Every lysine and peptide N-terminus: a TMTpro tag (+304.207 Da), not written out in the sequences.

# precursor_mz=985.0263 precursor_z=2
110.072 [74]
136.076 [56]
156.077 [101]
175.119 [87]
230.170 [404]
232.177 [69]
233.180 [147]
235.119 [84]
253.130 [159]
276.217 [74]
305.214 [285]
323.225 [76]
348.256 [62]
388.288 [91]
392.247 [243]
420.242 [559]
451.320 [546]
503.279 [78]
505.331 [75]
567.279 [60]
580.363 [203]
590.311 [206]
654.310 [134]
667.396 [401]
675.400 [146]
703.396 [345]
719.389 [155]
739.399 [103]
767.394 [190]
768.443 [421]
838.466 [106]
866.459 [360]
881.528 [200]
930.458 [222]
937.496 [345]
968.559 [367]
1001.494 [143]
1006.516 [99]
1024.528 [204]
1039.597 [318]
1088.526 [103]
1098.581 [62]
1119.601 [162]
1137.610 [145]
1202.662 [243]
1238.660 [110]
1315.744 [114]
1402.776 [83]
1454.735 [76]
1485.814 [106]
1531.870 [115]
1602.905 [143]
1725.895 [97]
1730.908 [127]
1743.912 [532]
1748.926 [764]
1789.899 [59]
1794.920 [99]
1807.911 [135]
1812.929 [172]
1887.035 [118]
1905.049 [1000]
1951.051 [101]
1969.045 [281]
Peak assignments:
mz,ion
451.320,y1
580.363,y2
667.396,y3
768.443,y4
881.528,y5
968.559,y6
1039.597,y7
1202.662,y8
1315.744,y9
1402.776,y10
420.242,b1
567.279,b2
654.310,b3
767.394,b4
930.458,b5
1001.494,b6
1088.526,b7
1485.814,y11-CH4SO
503.279,b2-CH4SO
590.311,b3-CH4SO
703.396,b4-CH4SO
866.459,b5-CH4SO
937.496,b6-CH4SO
1024.528,b7-CH4SO
1137.610,b8-CH4SO
1238.660,b9-CH4SO
1454.735,b11-CH4SO
392.247,a1
739.399,a4
1969.045,prec
136.076,imm Y
305.214,tag ion
Candidate: DM(+15.99)SLYASLTSEK [0.99]
Formula: C73[13C]14H143N15[15N]4O29S; Calculated monoisotopic mass: 1968.0371 Da; Intensity explained: 56%; Cleavages seen: 11 of 11; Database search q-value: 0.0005; Protein match: Microtubule-associated protein 1B (MAP1B, P46821); Precursor neutral mass: 1968.038 Da; Order not shown by the fragments: none

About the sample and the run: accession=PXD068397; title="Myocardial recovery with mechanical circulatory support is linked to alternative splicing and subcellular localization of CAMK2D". This sample is of Homo sapiens origin. The enzyme used for digestion was trypsin. Mass spectrometer: Q Exactive HF-X. Fragments with a clear isotope pattern were recalculated as singly charged ions.